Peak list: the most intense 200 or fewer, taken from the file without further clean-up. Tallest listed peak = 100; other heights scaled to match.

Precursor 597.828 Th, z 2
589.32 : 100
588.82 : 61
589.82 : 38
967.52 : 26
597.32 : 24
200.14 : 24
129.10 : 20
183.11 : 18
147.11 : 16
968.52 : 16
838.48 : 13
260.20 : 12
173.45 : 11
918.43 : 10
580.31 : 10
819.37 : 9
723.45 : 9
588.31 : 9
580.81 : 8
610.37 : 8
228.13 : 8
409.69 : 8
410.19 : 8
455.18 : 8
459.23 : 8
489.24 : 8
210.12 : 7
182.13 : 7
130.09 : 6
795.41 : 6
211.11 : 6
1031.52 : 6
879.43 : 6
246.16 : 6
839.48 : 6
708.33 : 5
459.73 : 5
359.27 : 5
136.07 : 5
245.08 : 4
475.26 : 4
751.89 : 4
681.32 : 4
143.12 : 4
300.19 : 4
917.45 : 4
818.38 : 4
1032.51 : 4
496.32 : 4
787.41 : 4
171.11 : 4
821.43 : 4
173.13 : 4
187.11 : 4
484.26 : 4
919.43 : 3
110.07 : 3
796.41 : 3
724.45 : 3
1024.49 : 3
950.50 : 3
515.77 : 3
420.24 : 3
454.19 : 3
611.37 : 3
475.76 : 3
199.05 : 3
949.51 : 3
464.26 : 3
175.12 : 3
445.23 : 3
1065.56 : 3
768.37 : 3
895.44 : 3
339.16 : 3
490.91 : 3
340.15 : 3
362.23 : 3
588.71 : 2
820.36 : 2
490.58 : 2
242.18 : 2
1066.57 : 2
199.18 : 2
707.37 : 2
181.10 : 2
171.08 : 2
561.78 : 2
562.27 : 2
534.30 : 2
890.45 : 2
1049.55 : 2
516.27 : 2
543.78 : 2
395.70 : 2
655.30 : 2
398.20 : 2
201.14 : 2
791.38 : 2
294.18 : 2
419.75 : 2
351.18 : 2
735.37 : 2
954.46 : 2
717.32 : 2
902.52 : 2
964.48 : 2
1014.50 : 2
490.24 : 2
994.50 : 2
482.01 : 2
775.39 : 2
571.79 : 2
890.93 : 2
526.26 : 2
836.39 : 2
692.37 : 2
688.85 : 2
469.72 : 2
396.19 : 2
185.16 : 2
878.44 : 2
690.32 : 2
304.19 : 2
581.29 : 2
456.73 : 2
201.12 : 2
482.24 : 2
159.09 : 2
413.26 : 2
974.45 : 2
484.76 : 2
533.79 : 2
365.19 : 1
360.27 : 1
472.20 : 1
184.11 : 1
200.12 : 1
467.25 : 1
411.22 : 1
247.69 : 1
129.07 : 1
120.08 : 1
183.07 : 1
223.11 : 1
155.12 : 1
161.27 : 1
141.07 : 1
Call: QVEDLNHVLK
Estimated confidence: 99%
Modifications: none
Elemental formula: C52H87N15O17
Monoisotopic mass: 1193.6404 Da
Explained intensity: 48%
Bonds covered: 9 of 9
Protein: Lysine--tRNA ligase (lysS, C0D2S7)
Observed mass: 1193.641 Da
Order not shown by the fragments: none
Peak annotations: 110.07 H immonium, 129.10 y1-H2O, 130.09 y1-NH3, 147.11 y1, 200.14 a2, 201.14 a2 iso1, 210.12 b2-H2O, 211.11 b2-NH3, 228.13 b2, 242.18 y2-H2O, 245.08 internal ED, 260.20 y2, 339.16 b3-H2O, 340.15 b3-NH3, 351.18 internal NHV, 359.27 y3, 360.27 y3 iso1, 362.23 y6^2, 365.19 internal LNH, 409.69 b7-H2O^2, 410.19 b7-H2O^2 iso1, 419.75 y7^2, 454.19 b4-H2O, 455.18 b4-NH3, 459.23 b8-H2O^2, 459.73 b8-H2O^2 iso1, 464.26 internal LNHV, 472.20 b4, 475.26 y8-H2O^2, 475.76 y8-H2O^2 iso1, 484.26 y8^2, 484.76 y8^2 iso1, 496.32 y4, 515.77 b9-H2O^2, 516.27 b9-H2O^2 iso1, 533.79 y9^2, 588.82 precursor-H2O^2, 610.37 y5, 611.37 y5 iso1, 681.32 b6-H2O, 723.45 y6, 724.45 y6 iso1, 818.38 b7-H2O, 819.37 b7-NH3, 836.39 b7, 838.48 y7, 839.48 y7 iso1, 917.45 b8-H2O, 918.43 b8-NH3, 919.43 b8-NH3 iso1, 949.51 y8-H2O, 950.50 y8-NH3, 967.52 y8, 968.52 y8 iso1, 1031.52 b9-NH3, 1049.55 y9-NH3

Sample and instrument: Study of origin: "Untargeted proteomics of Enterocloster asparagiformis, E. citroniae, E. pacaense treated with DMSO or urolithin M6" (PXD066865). Experimental condition: material: cell lysate; treatment: vehicle (DMSO); time: 4 h. The enzyme used for digestion was trypsin. What were the spectra measured on? Orbitrap Fusion.